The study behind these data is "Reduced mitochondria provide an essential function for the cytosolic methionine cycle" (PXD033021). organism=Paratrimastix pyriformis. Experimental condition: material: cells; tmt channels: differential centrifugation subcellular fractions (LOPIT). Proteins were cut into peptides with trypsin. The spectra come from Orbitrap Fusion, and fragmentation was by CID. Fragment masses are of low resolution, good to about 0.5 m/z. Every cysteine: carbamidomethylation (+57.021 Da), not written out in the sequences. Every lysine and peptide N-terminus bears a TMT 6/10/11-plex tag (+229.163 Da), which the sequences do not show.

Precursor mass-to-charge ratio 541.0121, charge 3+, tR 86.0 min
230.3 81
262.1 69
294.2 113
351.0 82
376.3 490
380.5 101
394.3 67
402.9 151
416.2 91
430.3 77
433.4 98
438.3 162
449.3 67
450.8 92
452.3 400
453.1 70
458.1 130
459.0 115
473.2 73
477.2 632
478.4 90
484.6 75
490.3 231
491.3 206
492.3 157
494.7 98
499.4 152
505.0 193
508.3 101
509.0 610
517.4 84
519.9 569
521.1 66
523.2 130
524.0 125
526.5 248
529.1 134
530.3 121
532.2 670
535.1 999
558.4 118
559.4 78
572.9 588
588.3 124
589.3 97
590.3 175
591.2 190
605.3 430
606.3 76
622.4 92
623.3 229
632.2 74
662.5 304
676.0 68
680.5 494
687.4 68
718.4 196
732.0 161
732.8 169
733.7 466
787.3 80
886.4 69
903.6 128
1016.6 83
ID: RIFGTVLQTK (prob. 99%)
Mods: only the fixed ones
Chemical formula: C69[13C]8H131N17[15N]2O18
Calculated monoisotopic mass: 1620.0129 Da
Precursor error: +1.0 ppm
Explained intensity: 43%
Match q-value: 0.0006
Observed mass: 1620.014 Da
Matched peaks: 376.3 = y1, 402.9 = b5++, 450.8 = y6-H2O++, 452.3 = b6++, 477.2 = y2, 478.4 = y2 M+1, 499.4 = b2, 509.0 = b7++, 535.1 = prec-H2O+++, 572.9 = b8++, 588.3 = y3-NH3, 605.3 = y3, 606.3 = y3 M+1, 623.3 = b9++, 718.4 = y4, 886.4 = b6-NH3, 903.6 = b6, 1016.6 = b7